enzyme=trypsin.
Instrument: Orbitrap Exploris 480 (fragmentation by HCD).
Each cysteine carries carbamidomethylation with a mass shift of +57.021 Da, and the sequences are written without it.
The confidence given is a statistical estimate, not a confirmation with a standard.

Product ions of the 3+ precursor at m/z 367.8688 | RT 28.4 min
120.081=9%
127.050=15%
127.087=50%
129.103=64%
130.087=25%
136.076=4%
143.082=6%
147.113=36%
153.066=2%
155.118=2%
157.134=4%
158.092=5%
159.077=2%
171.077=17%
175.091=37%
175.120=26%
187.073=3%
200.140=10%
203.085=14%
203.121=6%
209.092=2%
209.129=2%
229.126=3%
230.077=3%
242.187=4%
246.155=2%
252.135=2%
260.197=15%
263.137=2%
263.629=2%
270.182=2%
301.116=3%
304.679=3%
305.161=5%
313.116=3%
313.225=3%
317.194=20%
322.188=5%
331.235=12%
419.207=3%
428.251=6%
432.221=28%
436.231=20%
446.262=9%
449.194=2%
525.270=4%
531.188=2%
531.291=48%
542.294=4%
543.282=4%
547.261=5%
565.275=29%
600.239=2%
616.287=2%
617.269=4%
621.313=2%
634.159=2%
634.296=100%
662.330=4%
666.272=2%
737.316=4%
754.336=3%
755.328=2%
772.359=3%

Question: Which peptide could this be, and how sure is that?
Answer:
  AKLDNNDALK	near certain

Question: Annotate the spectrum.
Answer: 129.103 is y1-H2O+, 130.087 is y1-NH3+, 147.113 is y1+, 200.140 is b2+, 242.187 is y2-H2O+, 260.197 is y2+, 263.137 is b5-NH3++, 313.225 is b3+, 331.235 is y3+, 428.251 is b4+, 446.262 is y4+, 525.270 is b5-NH3+, 542.294 is b5+, 543.282 is y5-NH3+, 754.336 is b7-NH3+